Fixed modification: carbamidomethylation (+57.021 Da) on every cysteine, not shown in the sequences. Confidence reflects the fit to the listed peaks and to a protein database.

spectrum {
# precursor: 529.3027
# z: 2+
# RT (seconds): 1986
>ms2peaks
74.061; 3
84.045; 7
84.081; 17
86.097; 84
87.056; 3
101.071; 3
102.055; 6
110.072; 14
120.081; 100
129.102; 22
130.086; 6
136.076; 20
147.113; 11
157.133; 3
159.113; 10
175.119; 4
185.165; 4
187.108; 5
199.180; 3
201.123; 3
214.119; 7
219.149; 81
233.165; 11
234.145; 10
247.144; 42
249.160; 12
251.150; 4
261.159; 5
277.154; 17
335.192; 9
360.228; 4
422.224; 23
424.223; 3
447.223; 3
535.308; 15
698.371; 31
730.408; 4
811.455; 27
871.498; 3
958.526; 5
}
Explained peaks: 74.06: imm. T | 84.08: imm. K-NH3 | 86.10: imm. L/I | 120.08: imm. F | 129.10: y1-H2O | 130.09: y1-NH3 | 136.08: imm. Y | 147.11: y1 | 201.12: int(IS) | 219.15: a2 | 233.17: int(FI-CO) | 234.15: y2 | 247.14: b2 | 249.16: int(IY-CO) | 261.16: int(FI) | 277.15: int(IY) | 335.19: y3 | 360.23: b3 | 422.22: y4 | 424.22: int(FIY) | 535.31: y5 | 698.37: y6 | 811.46: y7 | 958.53: y8
ID: VFIYISTSK (0.99)
Formula: C51H80N10O14
Matched intensity: 87%
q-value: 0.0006
Residues whose order the peaks leave open: none

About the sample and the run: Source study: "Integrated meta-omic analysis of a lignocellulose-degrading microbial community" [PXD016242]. Recorded for this sample: organism: SEM1b microbial consortium (Ruminiclostridium thermocellum, Coprothermobacter proteolyticus, Methanothermobacter thermautotrophicus and others); material: cells from culture; medium: spruce cellulose medium; time: 23 h. Digestion was done with trypsin. The fragmentation method was HCD, and the measurements were made on Q Exactive.